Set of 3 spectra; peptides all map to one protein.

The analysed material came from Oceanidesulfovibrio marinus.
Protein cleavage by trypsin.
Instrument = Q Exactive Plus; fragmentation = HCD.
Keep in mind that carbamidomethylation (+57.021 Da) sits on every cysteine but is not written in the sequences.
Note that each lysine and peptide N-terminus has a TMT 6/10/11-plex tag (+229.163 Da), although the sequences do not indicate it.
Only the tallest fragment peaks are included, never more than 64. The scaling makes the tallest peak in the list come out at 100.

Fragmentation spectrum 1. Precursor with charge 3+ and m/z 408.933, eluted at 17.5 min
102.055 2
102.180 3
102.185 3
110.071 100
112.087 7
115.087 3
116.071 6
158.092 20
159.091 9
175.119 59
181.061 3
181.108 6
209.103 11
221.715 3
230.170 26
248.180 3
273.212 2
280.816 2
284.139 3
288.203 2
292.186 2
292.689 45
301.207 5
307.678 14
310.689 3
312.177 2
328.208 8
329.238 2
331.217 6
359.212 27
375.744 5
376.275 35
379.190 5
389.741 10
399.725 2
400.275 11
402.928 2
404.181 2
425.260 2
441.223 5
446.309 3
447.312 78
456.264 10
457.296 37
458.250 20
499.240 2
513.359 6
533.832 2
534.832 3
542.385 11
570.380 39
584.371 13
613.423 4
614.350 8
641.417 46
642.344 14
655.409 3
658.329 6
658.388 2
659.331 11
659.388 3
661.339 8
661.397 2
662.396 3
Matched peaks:
y1 +K 376.275
y2 +A 447.312
y3 +H 584.371
y3^2 292.689
y4 +A 655.409
y4^2 328.208
b1 +A 301.207
b2 +V 400.275
b3 +G 457.296
b4 +I 570.380
b5 +A 641.417
b6^2 +H 389.741
b7^2 +A 425.260
a1 273.212
a4 542.385
a5 613.423
precursor-H2O^3 402.928
internal AH-CO 181.108
internal AH 209.103
Imm-H 110.071
whole tag 230.170
Ranked matches:
  AVGIAHAK - 99%

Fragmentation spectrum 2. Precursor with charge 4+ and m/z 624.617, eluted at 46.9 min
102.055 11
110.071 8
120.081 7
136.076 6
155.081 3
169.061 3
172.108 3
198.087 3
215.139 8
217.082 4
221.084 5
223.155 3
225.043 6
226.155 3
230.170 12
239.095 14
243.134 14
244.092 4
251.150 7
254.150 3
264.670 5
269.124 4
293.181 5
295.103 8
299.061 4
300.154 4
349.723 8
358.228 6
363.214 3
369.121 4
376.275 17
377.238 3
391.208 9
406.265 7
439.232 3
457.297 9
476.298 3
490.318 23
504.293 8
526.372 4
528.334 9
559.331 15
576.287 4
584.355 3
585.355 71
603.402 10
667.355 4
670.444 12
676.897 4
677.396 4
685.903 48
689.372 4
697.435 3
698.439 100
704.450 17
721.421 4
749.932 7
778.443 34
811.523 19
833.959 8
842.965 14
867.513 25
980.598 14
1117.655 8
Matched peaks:
y1 +K 376.275
y2 +N 490.318
y3 +L 603.402
y4 +T 704.450
y5 +Y 867.513
y6 +L 980.598
y7 +H 1117.655
y7^2 559.331
y10^2 +PGV 685.903
y11^2 +A 721.421
y12^2 +G 749.932
y13^2 +G 778.443
y14^2 +E 842.965
b1 +Q 358.228
b2 +V 457.297
b3 +A 528.334
b4 +G 585.355
b5 +L 698.439
b6 +L 811.523
y10-H2O^2 676.897
y10-NH3^2 677.396
y14-H2O^2 833.959
a5 670.444
internal PG 155.081
internal TL 215.139
internal HL-CO 223.155
internal LE 243.134
internal EGG 244.092
internal HL 251.150
internal PGV 254.150
internal LEG 300.154
internal PGVH 391.208
internal PGVHL 504.293
internal PGVHLY 667.355
Imm-E 102.055
Imm-H 110.071
Imm-Y 136.076
whole tag 230.170
Ranked matches:
  QVAGLLEGGAPGVHLYTLNK - 99%

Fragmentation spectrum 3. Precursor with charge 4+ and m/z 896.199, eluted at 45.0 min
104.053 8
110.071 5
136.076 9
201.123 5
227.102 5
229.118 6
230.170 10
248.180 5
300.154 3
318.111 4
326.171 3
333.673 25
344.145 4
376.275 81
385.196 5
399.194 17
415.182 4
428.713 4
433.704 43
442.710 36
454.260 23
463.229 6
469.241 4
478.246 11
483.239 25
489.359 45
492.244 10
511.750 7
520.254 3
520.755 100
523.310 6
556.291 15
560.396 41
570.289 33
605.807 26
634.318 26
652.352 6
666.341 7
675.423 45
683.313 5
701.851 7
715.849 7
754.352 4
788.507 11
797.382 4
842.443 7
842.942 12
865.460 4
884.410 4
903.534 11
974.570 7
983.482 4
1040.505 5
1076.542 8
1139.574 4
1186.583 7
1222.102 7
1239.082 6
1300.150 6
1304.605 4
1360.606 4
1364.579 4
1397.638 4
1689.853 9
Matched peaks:
y1 +K 376.275
y2 +L 489.359
y3 +A 560.396
y4 +D 675.423
y5 +L 788.507
y6 +D 903.534
y7 +A 974.570
y14 1689.853
y18^2 1076.542
y20^2 +GY 1186.583
y21^2 +A 1222.102
y23^2 +GV 1300.150
b2 +SH 454.260
b4 +PD 666.341
b4^2 333.673
b5 +M 797.382
b5^2 399.194
b6 +S 884.410
b6^2 442.710
b7 +V 983.482
b7^2 492.244
b8 +G 1040.505
b8^2 520.755
b9 +V 1139.574
b9^2 570.289
b10^2 +A 605.807
b11^2 +G 634.318
b12^2 +Y 715.849
b22^2 1239.082
b23^2 +M 1304.605
b25^2 +AD 1397.638
b6-H2O^2 433.704
b7-H2O^2 483.239
b8-H2O^2 511.750
internal EV-CO 201.123
internal PE 227.102
internal EV 229.118
internal ADL 300.154
internal MAD 318.111
internal PEV 326.171
internal DLD 344.145
internal ADLD 415.182
internal PEVH 463.229
Imm-M 104.053
Imm-H 110.071
Imm-Y 136.076
whole tag 230.170
Ranked matches:
  SHPDMSVGVAGYPEVHPEAESAMADLDALK - 99%

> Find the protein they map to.
Methylenetetrahydrofolate reductase (metF, A0A6P1ZMM6).

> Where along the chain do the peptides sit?
SHPDMSVGVAGYPEVHPEAESAMADLDALK (137-166), AVGIAHAK (257-264), QVAGLLEGGAPGVHLYTLNK (266-285).

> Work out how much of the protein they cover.
19% of the protein: 58 of 309 residues.